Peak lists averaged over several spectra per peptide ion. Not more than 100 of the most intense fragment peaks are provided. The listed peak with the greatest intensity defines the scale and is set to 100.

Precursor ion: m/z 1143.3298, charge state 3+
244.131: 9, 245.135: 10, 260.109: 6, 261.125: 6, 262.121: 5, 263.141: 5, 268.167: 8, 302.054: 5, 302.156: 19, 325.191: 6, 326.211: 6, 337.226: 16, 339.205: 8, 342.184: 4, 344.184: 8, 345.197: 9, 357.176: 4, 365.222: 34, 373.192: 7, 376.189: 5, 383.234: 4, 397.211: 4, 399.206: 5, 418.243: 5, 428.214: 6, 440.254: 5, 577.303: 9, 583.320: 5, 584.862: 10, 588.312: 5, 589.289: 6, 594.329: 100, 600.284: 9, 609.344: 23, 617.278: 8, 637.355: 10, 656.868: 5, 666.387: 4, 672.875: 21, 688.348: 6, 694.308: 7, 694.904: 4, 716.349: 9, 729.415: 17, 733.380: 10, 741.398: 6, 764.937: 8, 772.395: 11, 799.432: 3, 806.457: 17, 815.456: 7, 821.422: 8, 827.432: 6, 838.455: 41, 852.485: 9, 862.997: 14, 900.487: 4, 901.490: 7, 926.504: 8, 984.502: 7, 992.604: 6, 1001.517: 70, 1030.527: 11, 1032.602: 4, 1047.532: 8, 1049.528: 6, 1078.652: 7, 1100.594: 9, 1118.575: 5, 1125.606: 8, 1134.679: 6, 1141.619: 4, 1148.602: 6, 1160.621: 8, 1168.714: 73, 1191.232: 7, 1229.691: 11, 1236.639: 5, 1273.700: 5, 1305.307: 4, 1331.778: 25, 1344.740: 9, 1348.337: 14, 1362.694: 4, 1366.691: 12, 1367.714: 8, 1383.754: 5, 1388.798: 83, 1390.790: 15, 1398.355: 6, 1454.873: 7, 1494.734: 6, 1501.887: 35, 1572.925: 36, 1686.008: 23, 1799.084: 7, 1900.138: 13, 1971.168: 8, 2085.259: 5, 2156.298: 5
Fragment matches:
mz,ion
418.243,y4
1168.714,y11
584.862,y11++
1331.778,y12 +Y
666.387,y12++
1388.798,y13 +G
694.904,y13++
1501.887,y14 +L
1572.925,y15 +A
1686.008,y16 +L
1799.084,y17 +L
1900.138,y18 +T
1971.168,y19 +A
1134.679,y22++ +LAL
1191.232,y23++ +L
1348.337,y26++ +SNL
1454.873,y28++ +NV
245.135,b2 +LM
302.156,b3 +G
373.192,b4 +A
733.380,b7 +FNV
1047.532,b10 +SNL
1160.621,b11 +L
1273.700,b12 +L
1344.740,b13 +A
617.278,b6-NH3
716.349,b7-NH3
1030.527,b10-NH3
345.197,a4
244.131,internal TAA
260.109,internal MGA
397.211,internal PLAD
Interpretation: LMGAFNVSNLLLALATLLALGYPLADLLKTAAR
Confidence in the match: 99%
Mods: none
Elemental formula: C159H267N39O42S
Bond coverage: 19 of 32
Species: Escherichia coli

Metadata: The sample was prepared from Escherichia coli. Ion dissociation was performed by HCD.